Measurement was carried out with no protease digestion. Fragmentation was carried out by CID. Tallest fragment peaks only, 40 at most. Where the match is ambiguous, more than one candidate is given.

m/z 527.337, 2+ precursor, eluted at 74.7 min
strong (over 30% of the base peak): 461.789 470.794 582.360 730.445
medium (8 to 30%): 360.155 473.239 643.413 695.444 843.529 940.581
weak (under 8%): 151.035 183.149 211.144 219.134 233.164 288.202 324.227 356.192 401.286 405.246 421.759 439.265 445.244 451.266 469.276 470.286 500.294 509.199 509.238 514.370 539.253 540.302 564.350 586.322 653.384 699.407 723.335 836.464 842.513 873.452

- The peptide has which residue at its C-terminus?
  Leucine or isoleucine (L/I).

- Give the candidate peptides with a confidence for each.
  IPLSEILRI
Match probability: 99%

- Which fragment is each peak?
  183.149: a2 | 211.144: b2 | 288.202: y2 | 324.227: b3 | 401.286: y3 | 461.789: b8++ | 470.794: y8++ | 514.370: y4 | 540.302: b5 | 643.413: y5 | 653.384: b6 | 730.445: y6 | 843.529: y7 | 940.581: y8
Likely co-fragmented peptide: DPFIIIHSI, charge 2, m/z 527.80; its peaks: 219.134: y2 | 356.192: y3 | 360.155: b3 | 469.276: y4 | 473.239: b4 | 582.360: y5 | 586.322: b5 | 695.444: y6 | 699.407: b6 | 836.464: b7 | 842.513: y7